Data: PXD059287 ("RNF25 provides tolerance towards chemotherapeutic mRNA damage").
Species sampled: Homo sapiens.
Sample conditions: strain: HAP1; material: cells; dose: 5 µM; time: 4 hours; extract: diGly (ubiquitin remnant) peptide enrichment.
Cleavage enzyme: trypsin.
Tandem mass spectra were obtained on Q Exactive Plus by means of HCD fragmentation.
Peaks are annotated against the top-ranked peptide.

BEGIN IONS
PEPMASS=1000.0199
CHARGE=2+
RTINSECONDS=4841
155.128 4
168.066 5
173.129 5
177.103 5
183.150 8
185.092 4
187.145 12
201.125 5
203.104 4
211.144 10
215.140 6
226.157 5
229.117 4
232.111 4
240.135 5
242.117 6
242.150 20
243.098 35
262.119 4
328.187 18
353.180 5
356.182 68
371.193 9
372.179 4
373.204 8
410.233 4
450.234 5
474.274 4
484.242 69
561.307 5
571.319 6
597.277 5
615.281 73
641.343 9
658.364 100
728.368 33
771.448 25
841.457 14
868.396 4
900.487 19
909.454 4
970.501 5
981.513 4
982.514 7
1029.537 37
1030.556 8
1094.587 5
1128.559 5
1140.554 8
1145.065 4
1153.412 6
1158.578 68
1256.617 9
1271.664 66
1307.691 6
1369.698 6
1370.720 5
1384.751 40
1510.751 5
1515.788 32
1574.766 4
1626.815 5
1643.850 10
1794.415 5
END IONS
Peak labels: 183.150 is int(IP-CO), 185.092 is int(PS), 211.144 is int(IP), 242.150 is int(LQ), 243.098 is b2+, 328.187 is a3+, 353.180 is int(ELQ-H2O), 356.182 is b3+, 371.193 is int(ELQ), 372.179 is int(LEE), 474.274 is y3+, 484.242 is b4+, 561.307 is y4+, 597.277 is b5-H2O+, 615.281 is b5+, 641.343 is y5-NH3+, 658.364 is y5+, 728.368 is b6+, 771.448 is y6+, 841.457 is b7+, 900.487 is y7+, 970.501 is b8+, 1029.537 is y8+, 1140.554 is y9-H2O+, 1158.578 is y9+, 1271.664 is y10+, 1384.751 is y11+, 1515.788 is y12+, 1626.815 is y13-NH3+, 1643.850 is y13+
Candidates:
1. (ac)-AELQMLLEEEIPSGK(gg)R - high
Modified residues: acetylation on the N-terminus and a diglycine remnant of ubiquitin on K15
Monoisotopic mass: 1998.0092 Da
Matched intensity: 81%
Bonds covered: 12 of 15
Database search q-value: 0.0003
Source protein: Abl interactor 1 (ABI1, Q8IZP0)
Residues: 2-17
Taxon: Homo sapiens
Neutral mass: 1998.025 Da
Residues the ladder does not order: A1-E2, G14-R16